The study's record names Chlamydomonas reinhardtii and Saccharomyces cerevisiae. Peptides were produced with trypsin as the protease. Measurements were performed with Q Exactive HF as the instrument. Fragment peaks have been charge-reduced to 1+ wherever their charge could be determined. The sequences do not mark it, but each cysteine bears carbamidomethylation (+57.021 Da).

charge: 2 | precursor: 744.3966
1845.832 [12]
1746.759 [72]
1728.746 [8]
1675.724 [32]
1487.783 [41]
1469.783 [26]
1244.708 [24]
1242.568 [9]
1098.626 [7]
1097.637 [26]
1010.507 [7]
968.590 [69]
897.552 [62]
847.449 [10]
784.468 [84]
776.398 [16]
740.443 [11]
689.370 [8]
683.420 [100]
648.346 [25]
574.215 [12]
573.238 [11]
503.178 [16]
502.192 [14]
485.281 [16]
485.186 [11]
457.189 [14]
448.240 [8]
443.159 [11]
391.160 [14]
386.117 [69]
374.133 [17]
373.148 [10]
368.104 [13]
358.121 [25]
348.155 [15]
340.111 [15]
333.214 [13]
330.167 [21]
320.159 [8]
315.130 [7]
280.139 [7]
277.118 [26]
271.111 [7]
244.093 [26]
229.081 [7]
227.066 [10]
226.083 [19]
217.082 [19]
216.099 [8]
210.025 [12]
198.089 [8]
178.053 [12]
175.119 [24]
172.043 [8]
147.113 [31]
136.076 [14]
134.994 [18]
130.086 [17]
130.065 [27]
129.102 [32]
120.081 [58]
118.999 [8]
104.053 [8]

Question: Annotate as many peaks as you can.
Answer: y1+ +R 175.12; y6+ 683.42; y7+ +T 784.47; y8+ +L 897.55; y9+ +A 968.59; y10+ +E 1097.64; y11+ +F 1244.71; b2+ +QD 244.09; b3+ +F 391.16; b2-H2O+ 226.08; b2-NH3+ 227.07; b3-H2O+ 373.15; b3-NH3+ 374.13; b4-H2O+ 502.19; b4-NH3+ 503.18; b5-NH3+ 574.22; a2+ 216.10; prec+ 1487.78; int(FE) 277.12; int(FEA) 348.16; immonium F 120.08

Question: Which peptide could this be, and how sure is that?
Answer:
1. QDFEALTPNLLAR (prob. 0.99)

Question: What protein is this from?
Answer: RNA cytidine acetyltransferase (KRE33, P53914, Saccharomyces cerevisiae), residues 125 to 137; it is shared, with other genes numbering 1.

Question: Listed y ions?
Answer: y1, y6, y7, y8, y9, y10 and y11.